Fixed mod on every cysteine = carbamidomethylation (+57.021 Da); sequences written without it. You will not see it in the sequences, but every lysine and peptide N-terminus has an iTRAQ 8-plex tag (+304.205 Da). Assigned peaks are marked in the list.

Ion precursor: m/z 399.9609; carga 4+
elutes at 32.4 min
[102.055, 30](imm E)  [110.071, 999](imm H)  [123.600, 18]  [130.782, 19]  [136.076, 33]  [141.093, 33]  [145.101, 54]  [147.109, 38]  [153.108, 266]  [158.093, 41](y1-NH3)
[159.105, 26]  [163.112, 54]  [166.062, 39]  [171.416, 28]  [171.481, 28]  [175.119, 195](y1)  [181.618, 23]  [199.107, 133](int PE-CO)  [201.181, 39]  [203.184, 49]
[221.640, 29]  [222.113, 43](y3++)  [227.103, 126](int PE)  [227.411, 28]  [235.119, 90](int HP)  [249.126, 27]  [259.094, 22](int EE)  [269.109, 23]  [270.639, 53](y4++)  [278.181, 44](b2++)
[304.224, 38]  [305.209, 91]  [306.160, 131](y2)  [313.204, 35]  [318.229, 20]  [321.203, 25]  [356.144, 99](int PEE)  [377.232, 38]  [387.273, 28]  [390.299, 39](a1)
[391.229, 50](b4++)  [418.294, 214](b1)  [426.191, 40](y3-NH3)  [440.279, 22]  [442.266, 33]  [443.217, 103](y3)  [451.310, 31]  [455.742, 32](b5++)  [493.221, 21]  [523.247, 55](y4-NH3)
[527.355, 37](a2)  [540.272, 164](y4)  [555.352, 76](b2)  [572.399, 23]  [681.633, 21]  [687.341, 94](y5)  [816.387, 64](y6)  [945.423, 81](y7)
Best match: LHPEEFPHMR
Match probability: 0.99
Other possibilities: none close
Precursor mass error: -2.5 ppm | Explained intensity: 70% | Taxon: Capra hircus | Neutral mass: 1595.814 Da | Residues the ladder does not order: none

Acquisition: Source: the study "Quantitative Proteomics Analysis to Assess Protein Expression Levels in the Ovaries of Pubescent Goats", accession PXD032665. In terms of species, the sample is from Capra hircus. The sample: strain: Anhui white goat; material: ovary; itraq mix: prepubertal and pubertal ovaries. enzyme=trypsin. Acquired on Q Exactive HF.